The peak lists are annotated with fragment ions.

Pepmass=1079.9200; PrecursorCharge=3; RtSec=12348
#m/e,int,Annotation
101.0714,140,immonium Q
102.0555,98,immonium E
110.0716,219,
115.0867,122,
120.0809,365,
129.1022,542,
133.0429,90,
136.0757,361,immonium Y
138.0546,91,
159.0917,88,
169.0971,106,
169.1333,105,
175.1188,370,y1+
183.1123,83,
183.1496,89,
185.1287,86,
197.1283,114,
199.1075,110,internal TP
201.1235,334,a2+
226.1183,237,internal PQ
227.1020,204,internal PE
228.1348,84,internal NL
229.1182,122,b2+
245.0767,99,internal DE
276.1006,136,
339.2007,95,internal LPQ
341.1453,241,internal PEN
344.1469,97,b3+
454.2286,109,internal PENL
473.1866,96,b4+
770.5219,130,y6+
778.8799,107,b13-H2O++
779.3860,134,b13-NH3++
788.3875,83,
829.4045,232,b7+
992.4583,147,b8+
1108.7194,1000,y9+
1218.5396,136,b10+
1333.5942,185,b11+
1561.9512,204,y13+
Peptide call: DLDELSRYPEDKITPENLPQILLQLKR with an M+1 precursor (very likely); DLDELSRYPEDKITPEN(+0.98)LPQILLQLKR (long shot)
Chemical formula: C144H238N38O46; Calculated mass: 3235.7452 Da; Explained intensity: 69%; Bond coverage: 11 of 26; Protein match: Matrin-3 (MATR3, P43243); Protein positions: 121-147; Protein's organism: Homo sapiens

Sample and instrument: Organism: Homo sapiens. Experimental condition: material: peripheral blood mononuclear cells; treatment: untreated control; extract: nuclear proteins; method: Q Exactive LC-MS/MS. Cleaved with trypsin. The technique used to fragment the peptides was HCD.